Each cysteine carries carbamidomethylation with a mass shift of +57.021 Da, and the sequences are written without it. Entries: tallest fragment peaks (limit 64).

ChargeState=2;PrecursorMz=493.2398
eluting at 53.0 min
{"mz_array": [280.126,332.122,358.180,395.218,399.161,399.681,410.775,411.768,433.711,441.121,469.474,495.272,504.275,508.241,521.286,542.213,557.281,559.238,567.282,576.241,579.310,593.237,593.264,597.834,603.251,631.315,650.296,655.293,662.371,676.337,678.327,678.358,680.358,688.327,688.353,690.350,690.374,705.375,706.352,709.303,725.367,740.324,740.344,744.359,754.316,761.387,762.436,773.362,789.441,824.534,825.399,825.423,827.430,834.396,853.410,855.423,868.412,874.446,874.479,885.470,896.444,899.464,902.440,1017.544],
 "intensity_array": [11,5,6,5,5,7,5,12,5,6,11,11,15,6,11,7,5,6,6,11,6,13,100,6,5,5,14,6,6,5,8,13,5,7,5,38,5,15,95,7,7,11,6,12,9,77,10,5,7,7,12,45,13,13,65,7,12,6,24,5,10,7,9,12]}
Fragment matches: 280.126: y3, 508.241: y5, 576.241: b5-NH3, 593.264: b5, 688.353: b6-H2O, 706.352: b6, 825.423: a7, 853.410: b7
Peptide: SRFSDIFGG, probability 0.90
Modifications: none; Formula: C44H64N12O14; Calculated monoisotopic mass: 984.4665 Da; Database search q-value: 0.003; Measured neutral mass: 984.465 Da; Residues the ladder does not order: S1-S4

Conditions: The peptides come from proteins digested with trypsin. Measured on timsTOF Pro.